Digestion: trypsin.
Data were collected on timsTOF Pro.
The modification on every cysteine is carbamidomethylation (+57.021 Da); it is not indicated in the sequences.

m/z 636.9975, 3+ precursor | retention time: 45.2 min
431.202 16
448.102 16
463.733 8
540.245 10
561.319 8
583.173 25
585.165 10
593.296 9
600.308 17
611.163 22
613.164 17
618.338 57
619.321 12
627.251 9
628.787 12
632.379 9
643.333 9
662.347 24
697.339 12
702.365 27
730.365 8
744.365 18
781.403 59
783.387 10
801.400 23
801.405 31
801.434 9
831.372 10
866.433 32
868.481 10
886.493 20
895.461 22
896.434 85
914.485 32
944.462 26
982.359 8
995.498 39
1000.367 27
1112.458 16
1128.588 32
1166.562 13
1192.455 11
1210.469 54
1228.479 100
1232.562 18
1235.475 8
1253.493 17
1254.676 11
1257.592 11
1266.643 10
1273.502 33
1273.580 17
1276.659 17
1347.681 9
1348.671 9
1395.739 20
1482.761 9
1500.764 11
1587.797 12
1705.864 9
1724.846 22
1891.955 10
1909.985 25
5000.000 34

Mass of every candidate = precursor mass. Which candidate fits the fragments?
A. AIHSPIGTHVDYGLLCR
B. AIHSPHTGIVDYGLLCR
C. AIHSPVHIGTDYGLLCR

Selected: B, AIHSPHTGIVDYGLLCR. Match counts for b and y ions: 12 for A, 15 for B and 10 for C.

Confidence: 99%
What each peak is:
561.32 y4
618.34 y5
781.40 y6
896.43 y7
995.50 y8
1266.64 y11
702.37 y12++
1500.76 y13
1587.80 y14
1724.85 y15
643.33 b6
801.40 b8
914.49 b9
1128.59 b11
1348.67 b13
431.20 y3-NH3
1482.76 y13-H2O
783.39 b8-H2O
886.49 a9